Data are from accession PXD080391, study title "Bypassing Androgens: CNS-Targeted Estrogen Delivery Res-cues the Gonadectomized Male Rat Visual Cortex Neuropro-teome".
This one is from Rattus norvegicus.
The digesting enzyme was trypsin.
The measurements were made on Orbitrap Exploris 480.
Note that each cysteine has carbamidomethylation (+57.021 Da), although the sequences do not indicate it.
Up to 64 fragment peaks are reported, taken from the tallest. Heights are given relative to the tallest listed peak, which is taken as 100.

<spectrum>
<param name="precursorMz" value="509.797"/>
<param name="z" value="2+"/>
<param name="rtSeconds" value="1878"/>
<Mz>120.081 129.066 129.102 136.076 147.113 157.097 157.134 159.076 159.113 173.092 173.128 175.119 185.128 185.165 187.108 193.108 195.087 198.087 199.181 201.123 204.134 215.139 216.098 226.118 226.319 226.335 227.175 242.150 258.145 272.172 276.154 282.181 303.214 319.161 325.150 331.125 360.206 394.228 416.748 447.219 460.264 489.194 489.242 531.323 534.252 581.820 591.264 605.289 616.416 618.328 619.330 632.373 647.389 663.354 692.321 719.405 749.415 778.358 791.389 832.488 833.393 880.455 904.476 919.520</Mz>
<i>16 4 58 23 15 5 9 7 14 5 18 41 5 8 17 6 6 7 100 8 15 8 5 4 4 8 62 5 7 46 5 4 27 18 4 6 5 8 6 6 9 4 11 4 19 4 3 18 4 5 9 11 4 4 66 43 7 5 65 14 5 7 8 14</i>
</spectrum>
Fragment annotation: y1 +R at 175.12, y2 +K at 303.21, y4 +LN[+0.9840] at 531.32, y5 +T at 632.37, y6 +S at 719.41, y6(2+) at 360.21, y7 +I at 832.49, y7(2+) at 416.75, y8 +S at 919.52, y8(2+) at 460.26, b2 +VS at 187.11, b3-18 at 282.18, a2 at 159.11
Sequence: VSISTLN[+0.9840]KR - 95%
Mods: deamidation on N7 | Monoisotopic mass: 1017.5819 Da | Cleavages seen: 7 of 8 | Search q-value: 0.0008 | Protein's organism: Rattus norvegicus